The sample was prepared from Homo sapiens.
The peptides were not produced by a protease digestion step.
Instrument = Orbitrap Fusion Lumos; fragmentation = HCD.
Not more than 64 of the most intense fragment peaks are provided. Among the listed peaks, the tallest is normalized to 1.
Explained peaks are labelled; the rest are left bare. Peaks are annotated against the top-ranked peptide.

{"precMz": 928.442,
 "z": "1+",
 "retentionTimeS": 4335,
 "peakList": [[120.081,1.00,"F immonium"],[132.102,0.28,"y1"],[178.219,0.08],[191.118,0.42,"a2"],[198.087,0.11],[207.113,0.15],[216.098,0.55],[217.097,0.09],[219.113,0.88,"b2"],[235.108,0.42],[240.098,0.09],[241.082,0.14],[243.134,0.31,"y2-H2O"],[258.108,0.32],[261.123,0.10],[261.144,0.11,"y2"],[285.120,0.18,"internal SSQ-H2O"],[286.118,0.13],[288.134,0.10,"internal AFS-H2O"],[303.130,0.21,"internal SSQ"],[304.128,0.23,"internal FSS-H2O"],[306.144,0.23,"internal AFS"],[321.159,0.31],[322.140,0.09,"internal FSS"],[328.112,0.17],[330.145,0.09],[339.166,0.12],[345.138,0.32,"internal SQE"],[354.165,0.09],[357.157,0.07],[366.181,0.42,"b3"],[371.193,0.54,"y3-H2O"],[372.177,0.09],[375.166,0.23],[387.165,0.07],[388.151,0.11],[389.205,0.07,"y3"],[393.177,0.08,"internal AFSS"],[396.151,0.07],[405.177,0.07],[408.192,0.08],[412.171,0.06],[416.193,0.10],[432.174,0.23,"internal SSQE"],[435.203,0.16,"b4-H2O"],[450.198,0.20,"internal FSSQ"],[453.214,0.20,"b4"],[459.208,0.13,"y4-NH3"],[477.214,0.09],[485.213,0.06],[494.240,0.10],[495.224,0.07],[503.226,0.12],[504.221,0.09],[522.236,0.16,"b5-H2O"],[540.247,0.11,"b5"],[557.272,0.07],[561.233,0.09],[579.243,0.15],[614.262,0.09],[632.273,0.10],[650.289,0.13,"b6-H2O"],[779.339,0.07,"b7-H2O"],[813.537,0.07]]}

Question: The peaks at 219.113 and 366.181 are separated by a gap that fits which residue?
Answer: Gap of 147.068 observed, consistent with residue mass 147.068 for phenylalanine (F).

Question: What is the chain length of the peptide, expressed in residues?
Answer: 8 residues long.

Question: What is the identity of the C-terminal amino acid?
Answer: L/I (leucine or isoleucine).

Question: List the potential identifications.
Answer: FAFSSQEL - almost certain

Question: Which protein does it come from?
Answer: mRNA decay activator protein ZFP36L1 (ZFP36L1, Q07352), residues 251 to 258.

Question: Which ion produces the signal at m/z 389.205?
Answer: That peak, m/z 389.205, is y3: the last 3 residues (QEL), charge 1+.

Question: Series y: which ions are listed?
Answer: y1, y2 and y3.